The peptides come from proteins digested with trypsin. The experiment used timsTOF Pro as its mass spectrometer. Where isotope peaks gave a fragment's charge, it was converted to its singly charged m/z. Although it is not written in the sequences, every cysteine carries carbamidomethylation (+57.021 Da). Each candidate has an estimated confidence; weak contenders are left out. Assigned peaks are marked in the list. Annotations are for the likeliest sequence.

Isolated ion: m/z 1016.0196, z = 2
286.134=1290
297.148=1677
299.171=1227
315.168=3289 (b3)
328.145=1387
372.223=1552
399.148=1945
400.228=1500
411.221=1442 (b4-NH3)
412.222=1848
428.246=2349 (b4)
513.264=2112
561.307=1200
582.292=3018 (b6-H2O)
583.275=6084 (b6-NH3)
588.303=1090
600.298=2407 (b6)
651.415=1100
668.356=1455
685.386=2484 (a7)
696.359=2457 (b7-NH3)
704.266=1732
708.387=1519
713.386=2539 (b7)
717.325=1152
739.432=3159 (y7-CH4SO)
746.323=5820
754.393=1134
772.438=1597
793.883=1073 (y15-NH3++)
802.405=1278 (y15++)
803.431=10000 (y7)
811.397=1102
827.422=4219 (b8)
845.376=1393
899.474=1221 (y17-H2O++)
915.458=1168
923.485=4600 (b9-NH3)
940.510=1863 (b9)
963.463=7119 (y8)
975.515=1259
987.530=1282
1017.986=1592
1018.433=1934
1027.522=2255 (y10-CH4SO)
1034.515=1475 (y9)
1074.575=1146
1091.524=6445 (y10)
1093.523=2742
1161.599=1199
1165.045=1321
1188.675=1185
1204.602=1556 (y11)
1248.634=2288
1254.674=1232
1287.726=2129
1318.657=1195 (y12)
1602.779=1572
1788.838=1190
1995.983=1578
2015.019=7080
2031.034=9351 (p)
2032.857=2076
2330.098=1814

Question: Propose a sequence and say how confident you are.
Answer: QSVIGDINIGACPAM[Oxidation]LDLK - high